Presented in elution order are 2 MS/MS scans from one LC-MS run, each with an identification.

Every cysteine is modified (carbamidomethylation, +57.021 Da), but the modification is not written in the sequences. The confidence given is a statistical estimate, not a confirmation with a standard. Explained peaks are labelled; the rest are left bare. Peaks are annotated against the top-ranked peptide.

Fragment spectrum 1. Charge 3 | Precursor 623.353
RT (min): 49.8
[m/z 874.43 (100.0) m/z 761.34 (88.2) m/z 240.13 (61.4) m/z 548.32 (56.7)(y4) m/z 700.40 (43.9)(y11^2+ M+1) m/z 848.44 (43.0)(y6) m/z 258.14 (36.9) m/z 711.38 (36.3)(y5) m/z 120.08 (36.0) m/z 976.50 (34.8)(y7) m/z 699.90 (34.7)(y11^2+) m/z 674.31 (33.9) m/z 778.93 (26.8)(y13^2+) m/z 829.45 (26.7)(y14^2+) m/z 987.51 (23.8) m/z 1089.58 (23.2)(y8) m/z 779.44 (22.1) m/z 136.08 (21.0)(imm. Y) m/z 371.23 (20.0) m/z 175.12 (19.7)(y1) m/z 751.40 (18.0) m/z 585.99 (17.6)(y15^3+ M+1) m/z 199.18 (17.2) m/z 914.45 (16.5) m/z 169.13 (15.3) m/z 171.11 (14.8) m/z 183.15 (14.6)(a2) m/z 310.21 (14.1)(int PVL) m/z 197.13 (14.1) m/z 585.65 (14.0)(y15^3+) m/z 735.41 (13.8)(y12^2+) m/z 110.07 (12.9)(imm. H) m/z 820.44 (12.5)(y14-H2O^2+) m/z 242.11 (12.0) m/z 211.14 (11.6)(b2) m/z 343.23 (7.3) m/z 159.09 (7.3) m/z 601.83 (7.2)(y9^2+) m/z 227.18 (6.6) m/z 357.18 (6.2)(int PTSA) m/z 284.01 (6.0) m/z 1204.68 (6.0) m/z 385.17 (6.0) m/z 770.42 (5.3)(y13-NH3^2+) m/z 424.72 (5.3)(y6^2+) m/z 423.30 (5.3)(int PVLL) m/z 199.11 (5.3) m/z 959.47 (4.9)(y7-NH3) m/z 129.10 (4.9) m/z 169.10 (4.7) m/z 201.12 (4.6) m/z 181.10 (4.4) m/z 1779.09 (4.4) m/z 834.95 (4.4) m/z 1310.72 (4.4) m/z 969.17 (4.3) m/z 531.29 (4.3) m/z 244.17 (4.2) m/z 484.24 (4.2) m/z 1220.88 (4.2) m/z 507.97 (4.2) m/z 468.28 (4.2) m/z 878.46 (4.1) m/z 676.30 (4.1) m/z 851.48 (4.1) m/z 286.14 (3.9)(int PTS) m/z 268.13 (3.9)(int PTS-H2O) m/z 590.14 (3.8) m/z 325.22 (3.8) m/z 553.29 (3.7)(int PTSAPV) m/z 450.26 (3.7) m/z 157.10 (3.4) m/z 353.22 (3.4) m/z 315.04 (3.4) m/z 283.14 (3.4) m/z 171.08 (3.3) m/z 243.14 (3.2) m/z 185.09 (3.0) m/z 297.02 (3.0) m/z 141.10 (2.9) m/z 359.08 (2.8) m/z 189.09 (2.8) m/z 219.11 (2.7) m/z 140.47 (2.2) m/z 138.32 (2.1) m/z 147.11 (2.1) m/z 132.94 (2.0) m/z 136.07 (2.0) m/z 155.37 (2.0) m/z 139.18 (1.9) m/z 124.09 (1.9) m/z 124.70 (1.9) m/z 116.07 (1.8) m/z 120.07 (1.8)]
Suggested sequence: LPTSAPVLLQHYPLYR (99%)
Bonds covered: 12 of 15 | Protein's organism: Homo sapiens | Order not shown by the fragments: P6-V7, P13-Y15

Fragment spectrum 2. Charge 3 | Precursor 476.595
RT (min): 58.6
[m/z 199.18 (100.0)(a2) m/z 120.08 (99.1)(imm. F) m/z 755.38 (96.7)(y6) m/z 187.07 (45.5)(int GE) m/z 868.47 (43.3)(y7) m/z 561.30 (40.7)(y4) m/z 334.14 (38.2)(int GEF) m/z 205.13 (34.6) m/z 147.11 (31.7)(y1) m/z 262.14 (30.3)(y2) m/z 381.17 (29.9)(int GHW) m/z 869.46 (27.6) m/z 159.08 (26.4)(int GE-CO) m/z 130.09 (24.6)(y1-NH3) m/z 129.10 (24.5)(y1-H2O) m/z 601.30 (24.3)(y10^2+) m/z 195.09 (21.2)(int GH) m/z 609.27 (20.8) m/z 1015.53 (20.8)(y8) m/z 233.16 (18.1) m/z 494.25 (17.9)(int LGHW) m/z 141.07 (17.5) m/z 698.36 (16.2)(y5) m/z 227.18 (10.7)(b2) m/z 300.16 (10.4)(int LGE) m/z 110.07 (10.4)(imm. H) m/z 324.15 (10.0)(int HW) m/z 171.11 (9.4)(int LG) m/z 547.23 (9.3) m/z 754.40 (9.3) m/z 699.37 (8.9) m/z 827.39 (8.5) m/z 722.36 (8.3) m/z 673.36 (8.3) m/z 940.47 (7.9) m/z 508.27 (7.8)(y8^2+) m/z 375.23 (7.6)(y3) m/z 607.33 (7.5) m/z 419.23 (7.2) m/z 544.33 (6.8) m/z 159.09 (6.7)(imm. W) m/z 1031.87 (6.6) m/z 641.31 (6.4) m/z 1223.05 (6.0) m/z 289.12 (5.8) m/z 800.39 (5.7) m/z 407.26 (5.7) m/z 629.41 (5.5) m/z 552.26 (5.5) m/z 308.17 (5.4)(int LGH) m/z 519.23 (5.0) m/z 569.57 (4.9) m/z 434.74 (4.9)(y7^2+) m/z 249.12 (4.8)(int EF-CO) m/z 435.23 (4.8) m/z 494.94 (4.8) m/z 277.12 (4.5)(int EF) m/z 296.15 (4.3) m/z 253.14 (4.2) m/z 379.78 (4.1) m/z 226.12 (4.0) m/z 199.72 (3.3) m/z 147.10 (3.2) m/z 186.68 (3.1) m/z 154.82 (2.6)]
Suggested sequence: LLGEFLGHWLDK (99%)
Bonds covered: 9 of 11 | Protein's organism: Homo sapiens | Order not shown by the fragments: G3-E4

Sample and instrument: The specimen is from Homo sapiens. Fragmentation mode: HCD.